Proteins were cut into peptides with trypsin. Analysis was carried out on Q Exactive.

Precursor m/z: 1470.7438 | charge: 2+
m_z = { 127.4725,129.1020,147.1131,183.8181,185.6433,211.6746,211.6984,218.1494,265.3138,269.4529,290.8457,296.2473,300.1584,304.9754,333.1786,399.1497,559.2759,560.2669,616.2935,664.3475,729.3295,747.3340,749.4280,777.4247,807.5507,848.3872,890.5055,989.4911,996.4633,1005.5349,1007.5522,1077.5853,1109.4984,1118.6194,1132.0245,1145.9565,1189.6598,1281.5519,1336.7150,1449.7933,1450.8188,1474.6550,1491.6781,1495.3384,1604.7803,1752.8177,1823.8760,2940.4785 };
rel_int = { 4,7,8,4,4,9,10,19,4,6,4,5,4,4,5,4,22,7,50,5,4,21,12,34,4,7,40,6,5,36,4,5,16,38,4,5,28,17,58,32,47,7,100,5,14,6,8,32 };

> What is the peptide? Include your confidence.
LIGELNHIDLAFLPIGDNFTMGPEDAK
Reliability: 99%

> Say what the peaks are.
129.1020 y1-H2O+, 147.1131 y1+, 218.1494 y2+, 333.1786 y3+, 399.1497 int GPED, 559.2759 y5+, 616.2935 y6+, 729.3295 y7-H2O+, 747.3340 y7+, 749.4280 a7+, 777.4247 b7+, 848.3872 y8+, 890.5055 b8+, 1005.5349 b9+, 1109.4984 y10+, 1118.6194 b10+, 1189.6598 b11+, 1281.5519 y12+, 1336.7150 b12+, 1449.7933 b13+, 1474.6550 y14-NH3+, 1491.6781 y14+, 1604.7803 y15+, 2940.4785 p+